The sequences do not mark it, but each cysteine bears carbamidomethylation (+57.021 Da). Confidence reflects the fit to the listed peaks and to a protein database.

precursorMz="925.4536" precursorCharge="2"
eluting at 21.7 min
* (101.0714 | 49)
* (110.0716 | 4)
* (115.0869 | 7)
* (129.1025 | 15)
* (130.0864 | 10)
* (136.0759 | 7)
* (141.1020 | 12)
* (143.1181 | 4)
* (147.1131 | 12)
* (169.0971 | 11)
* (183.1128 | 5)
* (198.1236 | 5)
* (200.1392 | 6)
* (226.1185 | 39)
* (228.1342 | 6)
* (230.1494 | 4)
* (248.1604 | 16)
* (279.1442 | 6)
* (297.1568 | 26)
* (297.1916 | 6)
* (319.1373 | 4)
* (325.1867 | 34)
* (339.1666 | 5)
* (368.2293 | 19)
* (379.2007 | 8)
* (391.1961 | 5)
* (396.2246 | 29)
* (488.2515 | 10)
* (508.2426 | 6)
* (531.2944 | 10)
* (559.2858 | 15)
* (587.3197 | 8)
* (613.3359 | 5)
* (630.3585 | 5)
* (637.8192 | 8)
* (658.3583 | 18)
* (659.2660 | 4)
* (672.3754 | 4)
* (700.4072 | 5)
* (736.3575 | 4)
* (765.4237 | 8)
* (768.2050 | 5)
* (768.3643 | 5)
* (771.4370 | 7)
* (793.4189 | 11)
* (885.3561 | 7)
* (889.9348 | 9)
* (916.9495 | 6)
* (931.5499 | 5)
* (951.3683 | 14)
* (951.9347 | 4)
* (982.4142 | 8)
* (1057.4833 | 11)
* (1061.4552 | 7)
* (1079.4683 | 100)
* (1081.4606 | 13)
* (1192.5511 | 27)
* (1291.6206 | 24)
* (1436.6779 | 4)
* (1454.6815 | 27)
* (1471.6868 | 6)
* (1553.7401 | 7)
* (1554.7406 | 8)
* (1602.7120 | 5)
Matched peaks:
ion	m/z
y1 +K	147.1131
y2 +T	248.1604
y3 +M	379.2007
y4 +E	508.2426
y5 +E[Cation:Na]	659.2660
y7 +PE	885.3561
y8 +P	982.4142
y9 +P	1079.4683
y10 +L	1192.5511
y11 +V	1291.6206
y12 +Y	1454.6815
y13 +V	1553.7401
y15++ +PQ	889.9348
b2 +AP	169.0971
b3 +Q	297.1568
b4 +V	396.2246
b5 +Y	559.2858
b6 +V	658.3583
b7 +L	771.4370
y1-H2O	129.1025
y1-NH3	130.0864
y2-H2O	230.1494
y9-H2O	1061.4552
y12-H2O	1436.6779
b3-H2O	279.1442
a2	141.1020
a4	368.2293
a5	531.2944
a6	630.3585
int. PQ-CO	198.1236
int. QV-CO	200.1392
int. PQ	226.1185
int. QV	228.1342
int. PQV	325.1867
int. QVY	391.1961
int. PQVY	488.2515
int. PQVYV	587.3197
imm(Q)	101.0714
imm(Y)	136.0759
y13 isotope	1554.7406
Likeliest peptide: APQVYVLPPPEEEMTK + a sodium ion in place of a proton (+21.982 Da) (site open) (prob. 0.90)
Observed mass: 1848.893 Da

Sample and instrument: Peptides were produced with trypsin as the protease. Instrument used: Q Exactive HF. Fragmentation used: HCD.